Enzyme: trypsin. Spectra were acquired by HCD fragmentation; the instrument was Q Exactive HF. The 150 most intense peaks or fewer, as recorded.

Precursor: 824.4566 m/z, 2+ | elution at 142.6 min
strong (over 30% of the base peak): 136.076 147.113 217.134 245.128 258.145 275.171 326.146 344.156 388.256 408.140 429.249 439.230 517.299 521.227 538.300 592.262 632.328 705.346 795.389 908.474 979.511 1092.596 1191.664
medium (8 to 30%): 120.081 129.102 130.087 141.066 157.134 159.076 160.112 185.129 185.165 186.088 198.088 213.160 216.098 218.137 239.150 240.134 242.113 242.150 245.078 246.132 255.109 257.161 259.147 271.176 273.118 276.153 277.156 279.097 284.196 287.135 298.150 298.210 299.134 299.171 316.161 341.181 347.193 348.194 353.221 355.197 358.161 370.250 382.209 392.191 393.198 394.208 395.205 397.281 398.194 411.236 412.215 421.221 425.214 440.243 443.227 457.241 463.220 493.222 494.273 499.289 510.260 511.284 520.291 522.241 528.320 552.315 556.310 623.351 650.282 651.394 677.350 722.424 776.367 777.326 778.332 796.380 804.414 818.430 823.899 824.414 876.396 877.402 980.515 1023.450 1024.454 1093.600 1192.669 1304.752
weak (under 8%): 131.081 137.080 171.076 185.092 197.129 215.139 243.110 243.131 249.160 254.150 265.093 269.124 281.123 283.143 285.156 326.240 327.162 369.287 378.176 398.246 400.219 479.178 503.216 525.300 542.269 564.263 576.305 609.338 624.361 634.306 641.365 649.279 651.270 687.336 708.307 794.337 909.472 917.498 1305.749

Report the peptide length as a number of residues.
Its length is 16 residues.

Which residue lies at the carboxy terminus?
Lysine, symbol K.

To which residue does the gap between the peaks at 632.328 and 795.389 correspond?
The observed gap, 163.061, agrees with the residue mass of tyrosine (Y), 163.063.

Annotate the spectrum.
y1 +K 147.11
y2 +Q 275.17
y3 +I 388.26
y4 +E 517.30
y5 +D 632.33
y6 +Y 795.39
y7 +I 908.47
y8 +A 979.51
y9 +L 1092.60
y10 +V 1191.66
y11 +L 1304.75
b2 +GT 159.08
b3 +G 216.10
b4 +G 273.12
b5 +A 344.16
b6 +L 457.24
b7 +V 556.31
y1-H2O 129.10
y1-NH3 130.09
y2-H2O 257.16
y2-NH3 258.15
y4-H2O 499.29
b2-H2O 141.07
b3-H2O 198.09
b4-H2O 255.11
b5-H2O 326.15
b6-H2O 439.23
b7-H2O 538.30
b9-H2O 722.42
a2 131.08
a5 316.16
a6 429.25
int(AL-CO) 157.13
int(AL) 185.13
int(LV-CO) 185.17
int(GGA) 186.09
int(LV) 213.16
int(IQ) 242.15
int(DE) 245.08
int(IY-CO) 249.16
int(IY) 277.16
int(YD) 279.10
int(ALV) 284.20
int(TGGA) 287.14
int(LAI) 298.21
int(GGAL) 299.17
int(AIY) 348.19
int(DEI) 358.16
int(ALVL) 397.28
int(YDE) 408.14
int(AIYD) 463.22
int(IYDE) 521.23
imm(Y) 136.08
imm(Y) M+1 137.08
y2-NH3 M+1 259.15
y7 M+1 909.47
y8 M+1 980.52
y9 M+1 1093.60
y10 M+1 1192.67
y11 M+1 1305.75

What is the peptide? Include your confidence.
  GTGGALVLAIYDEIQK, probability 99%

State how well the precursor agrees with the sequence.
Against the calculated m/z of 824.4512, the error is +6.5 ppm.

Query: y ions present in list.
y1, y2, y3, y4, y5, y6, y7, y8, y9, y10 and y11.